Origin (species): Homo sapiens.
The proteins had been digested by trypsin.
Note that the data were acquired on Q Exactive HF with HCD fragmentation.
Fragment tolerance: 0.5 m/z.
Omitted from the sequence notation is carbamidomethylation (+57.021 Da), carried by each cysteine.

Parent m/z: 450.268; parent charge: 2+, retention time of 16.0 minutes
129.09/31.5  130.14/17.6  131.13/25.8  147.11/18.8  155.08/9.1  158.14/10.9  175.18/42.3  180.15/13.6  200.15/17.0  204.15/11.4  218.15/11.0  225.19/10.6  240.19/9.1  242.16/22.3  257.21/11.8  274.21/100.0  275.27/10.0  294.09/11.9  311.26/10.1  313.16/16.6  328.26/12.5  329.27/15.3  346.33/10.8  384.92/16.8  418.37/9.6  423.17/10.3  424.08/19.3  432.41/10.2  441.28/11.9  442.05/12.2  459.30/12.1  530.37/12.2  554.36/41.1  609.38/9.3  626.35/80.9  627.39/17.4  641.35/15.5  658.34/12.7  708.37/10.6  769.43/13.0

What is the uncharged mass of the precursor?
898.521 Da, obtained as 2 × (m/z − 1.00728).

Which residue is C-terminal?
Lysine, K.

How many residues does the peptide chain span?
8 residues long.

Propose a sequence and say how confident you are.
#1 LQQAIQAK (confident)

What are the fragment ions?
y1-H2O 129.09, y1 147.11, y2-H2O 200.15, y2 218.15, b2-NH3 225.19, b2 242.16, y3-H2O 328.26, y3 346.33, b4-H2O 423.17, y4 459.30, y5 530.37, b5 554.36, y6-NH3 641.35, y6 658.34, y7-NH3 769.43